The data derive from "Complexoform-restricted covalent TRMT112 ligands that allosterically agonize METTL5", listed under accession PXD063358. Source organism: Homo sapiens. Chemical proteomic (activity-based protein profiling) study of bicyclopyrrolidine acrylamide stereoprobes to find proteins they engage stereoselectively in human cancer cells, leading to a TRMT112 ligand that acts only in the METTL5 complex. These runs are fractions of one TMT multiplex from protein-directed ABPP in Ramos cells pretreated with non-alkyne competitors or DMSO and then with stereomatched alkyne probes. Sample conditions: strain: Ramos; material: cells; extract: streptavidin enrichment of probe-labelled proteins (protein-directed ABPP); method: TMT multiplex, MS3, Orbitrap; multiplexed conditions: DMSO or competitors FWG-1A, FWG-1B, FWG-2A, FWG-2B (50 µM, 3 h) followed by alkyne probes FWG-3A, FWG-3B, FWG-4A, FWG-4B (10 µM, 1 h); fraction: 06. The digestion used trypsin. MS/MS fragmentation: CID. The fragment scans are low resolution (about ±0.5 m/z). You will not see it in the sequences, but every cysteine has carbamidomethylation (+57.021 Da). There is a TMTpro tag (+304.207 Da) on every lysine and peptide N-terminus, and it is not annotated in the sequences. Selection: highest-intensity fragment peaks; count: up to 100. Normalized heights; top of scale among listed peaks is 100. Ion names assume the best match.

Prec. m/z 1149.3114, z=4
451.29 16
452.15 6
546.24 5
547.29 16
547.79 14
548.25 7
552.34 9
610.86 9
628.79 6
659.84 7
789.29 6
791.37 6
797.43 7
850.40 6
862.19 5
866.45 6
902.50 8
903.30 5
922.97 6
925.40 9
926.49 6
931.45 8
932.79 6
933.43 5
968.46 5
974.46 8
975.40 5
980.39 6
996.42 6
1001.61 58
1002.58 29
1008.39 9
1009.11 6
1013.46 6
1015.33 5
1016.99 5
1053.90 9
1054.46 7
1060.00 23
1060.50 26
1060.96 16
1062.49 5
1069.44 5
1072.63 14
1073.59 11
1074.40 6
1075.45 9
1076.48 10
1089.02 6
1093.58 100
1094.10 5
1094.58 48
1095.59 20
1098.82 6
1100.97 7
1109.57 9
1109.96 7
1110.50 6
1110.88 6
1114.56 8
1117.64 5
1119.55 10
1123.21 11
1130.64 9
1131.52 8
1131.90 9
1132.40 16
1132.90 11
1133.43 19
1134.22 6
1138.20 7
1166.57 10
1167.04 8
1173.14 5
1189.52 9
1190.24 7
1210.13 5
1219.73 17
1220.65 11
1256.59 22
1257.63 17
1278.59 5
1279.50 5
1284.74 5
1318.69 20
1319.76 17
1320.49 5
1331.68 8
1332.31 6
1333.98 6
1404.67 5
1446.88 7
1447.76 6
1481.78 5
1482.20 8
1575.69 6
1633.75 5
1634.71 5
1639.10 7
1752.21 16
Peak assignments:
y1: 451.29
y1 13C: 452.15
y7^2+: 547.29
y2: 552.34
y8^2+: 628.79
b5: 902.50
b5 13C: 903.30
y5: 925.40
y5 13C: 926.49
y14^2+: 974.46
y6: 996.42
b6: 1001.61
b6 13C: 1002.58
b17^2+: 1060.00
b7: 1072.63
b7 13C: 1073.59
y7-NH3: 1076.48
y17^2+: 1089.02
y7: 1093.58
b18^2+: 1109.57
y18^2+: 1132.40
b19^2+: 1166.57
y19^2+: 1189.52
b8: 1219.73
b8 13C: 1220.65
y8: 1256.59
y8 13C: 1257.63
b9: 1318.69
b9 13C: 1319.76
b10: 1446.88
b10 13C: 1447.76
y11: 1633.75
y11 13C: 1634.71
Interpretation: QLQDLVAM(ox)VQDDDAAQGVISASASNLDDFYPAEEDTK
Confidence: secure
Modifications: oxidation on M8 | Formula: C184[13C]14H311N45[15N]4O73S | Error: -0.8 ppm | Intensity explained: 48% | Cleavages seen: 18 of 36 | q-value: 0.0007 | From protein: Pericentriolar material 1 protein (PCM1, Q15154) | Location: 671-707 | Taxon: Homo sapiens | Measured neutral mass: 4593.216 Da